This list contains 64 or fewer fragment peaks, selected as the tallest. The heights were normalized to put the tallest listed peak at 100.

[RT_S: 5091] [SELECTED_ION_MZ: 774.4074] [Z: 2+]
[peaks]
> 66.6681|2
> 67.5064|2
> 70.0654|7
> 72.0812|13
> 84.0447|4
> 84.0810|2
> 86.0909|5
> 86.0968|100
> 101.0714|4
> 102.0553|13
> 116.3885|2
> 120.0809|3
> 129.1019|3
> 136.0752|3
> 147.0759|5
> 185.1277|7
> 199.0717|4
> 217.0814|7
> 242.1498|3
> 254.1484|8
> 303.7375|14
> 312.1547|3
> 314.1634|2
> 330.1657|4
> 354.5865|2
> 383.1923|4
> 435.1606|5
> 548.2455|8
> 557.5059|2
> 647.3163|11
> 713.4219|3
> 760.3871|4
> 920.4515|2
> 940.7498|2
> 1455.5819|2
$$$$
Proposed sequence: [Gln->pyro-Glu]-QAHDLVLQALSELAG, 90%
PTMs: cyclisation to pyroglutamate on the N-terminus; Monoisotopic mass: 1546.7991 Da; Error: +0.7 ppm; Intensity explained: 73%; Cleavages seen: 5 of 14; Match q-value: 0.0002; Neutral mass: 1546.800 Da; Order not shown by the fragments: Q1-D4, Q8-L13, A14-G15
Assigned peaks:
| m/z | ion |
|---|---|
| 147.0759 | y2 |
| 435.1606 | b4 |
| 548.2455 | b5 |
| 647.3163 | b6 |
| 760.3871 | b7 |
| 242.1498 | y3-H2O |
| 84.0447 | a1 |
| 185.1277 | int(AL) |
| 199.0717 | int(SE-H2O) |
| 217.0814 | int(SE) |
| 312.1547 | int(LSE-H2O) |
| 330.1657 | int(LSE) |
| 72.0812 | immonium V |
| 86.0968 | immonium L/I |
| 101.0714 | immonium Q |
| 102.0553 | immonium E |

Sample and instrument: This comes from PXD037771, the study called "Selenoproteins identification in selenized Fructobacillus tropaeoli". The analysed material came from Fructobacillus tropaeoli. Recorded for this sample: strain: CRL 2034; material: cell-free extract; medium: MRSf; time: 24 h growth; extract: size-exclusion chromatography selenium peak fraction, trypsin digest. Protease used: trypsin. Spectra were recorded on Q Exactive HF using HCD fragmentation.